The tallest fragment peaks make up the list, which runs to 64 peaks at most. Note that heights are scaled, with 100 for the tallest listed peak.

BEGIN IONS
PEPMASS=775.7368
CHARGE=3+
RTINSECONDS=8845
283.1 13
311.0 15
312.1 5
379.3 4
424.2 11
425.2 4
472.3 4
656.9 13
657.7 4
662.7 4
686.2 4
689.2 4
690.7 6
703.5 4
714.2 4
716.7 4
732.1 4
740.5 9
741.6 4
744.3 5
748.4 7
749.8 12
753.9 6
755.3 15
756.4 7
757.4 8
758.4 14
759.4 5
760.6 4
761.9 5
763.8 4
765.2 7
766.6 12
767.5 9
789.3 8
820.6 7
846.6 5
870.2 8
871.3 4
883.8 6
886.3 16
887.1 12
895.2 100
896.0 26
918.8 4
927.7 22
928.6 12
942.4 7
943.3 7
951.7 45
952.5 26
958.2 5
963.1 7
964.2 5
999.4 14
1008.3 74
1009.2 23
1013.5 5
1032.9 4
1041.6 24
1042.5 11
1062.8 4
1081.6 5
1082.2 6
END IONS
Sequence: YFILPDSLPLDTLLVDVEPK with a calcium ion in place of two protons (+37.947 Da) (unlocalised) - good, 90%
From protein: Small nuclear ribonucleoprotein Sm D1 (Snrpd1, A6KNE7)
Fragment ions:
a2 283.1
b2 311.0
b3 424.2
b3 M+1 425.2
y4 472.3
b11^2 656.9
y14^2 789.3
b14^2 820.6
y15^2 846.6
y16^2 895.2
b16^2 927.7
y17^2 951.7
y18^2 1008.3
y9 1013.5
b18^2 1041.6

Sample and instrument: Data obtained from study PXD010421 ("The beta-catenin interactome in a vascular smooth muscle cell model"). Sampled organism(s): Rattus norvegicus. Affinity purification of beta-catenin from rat aortic vascular smooth muscle cells (A10) followed by LC-MS/MS to identify novel beta-catenin interacting proteins. Anti-beta-catenin immunoprecipitates were compared with pre-immune rabbit serum negative control pull-downs from separate biological replicates. The sample: strain: A10 (ATCC CRL-1476); material: aortic vascular smooth muscle cells; medium: high glucose DMEM with 10% fetal bovine serum; treatment: rabbit serum control pull-down; extract: immunoprecipitate eluate. The digest was prepared with trypsin. Instrument = LTQ Orbitrap Elite; fragmentation = CID. Fragments were measured at unit resolution, so match them within 0.5 m/z.